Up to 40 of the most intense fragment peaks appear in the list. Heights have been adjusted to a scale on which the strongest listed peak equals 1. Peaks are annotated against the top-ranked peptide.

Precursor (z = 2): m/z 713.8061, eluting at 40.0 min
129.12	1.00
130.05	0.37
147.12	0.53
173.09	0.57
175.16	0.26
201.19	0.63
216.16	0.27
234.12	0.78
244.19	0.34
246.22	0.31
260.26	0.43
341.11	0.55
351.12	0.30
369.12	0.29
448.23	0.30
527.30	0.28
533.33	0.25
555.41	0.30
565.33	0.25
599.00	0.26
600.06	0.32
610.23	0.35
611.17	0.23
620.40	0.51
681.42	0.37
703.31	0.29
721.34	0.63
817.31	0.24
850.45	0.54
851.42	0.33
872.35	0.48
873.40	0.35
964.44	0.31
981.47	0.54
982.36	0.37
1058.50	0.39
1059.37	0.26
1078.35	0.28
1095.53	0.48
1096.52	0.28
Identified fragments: y1-H2O = 129.12, y1 = 147.12, y2-H2O = 216.16, y2 = 234.12, b4-H2O = 351.12, b4 = 369.12, a5 = 527.30, y5 = 610.23, b7 = 817.31, y7 = 872.35, b8 = 964.44, y8 = 1058.50, y8 13C = 1059.37, b9 = 1078.35
Best candidate: SGSHWFDFNDSK
Posterior probability: 99%
Monoisotopic mass: 1425.5949 Da; Protein match: ubiquitin carboxyl-terminal hydrolase 40 isoform X1 (usp40.L, A0A1L8EWK0); Position in protein: 439-450; Taxon: Xenopus laevis; Neutral mass: 1425.598 Da; Order not fixed by the main ion series: S1-H4, F6-D7

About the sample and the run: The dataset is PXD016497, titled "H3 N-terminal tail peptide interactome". The specimen is from Xenopus laevis. Sample details: material: egg extract; extract: biotinylated H3.3 N-terminal tail peptide pull-down, streptavidin beads. Digestion enzyme: trypsin. Spectra from Orbitrap Fusion, fragmentation method HCD. Low-resolution MS/MS; allow 0.5 m/z on fragment masses.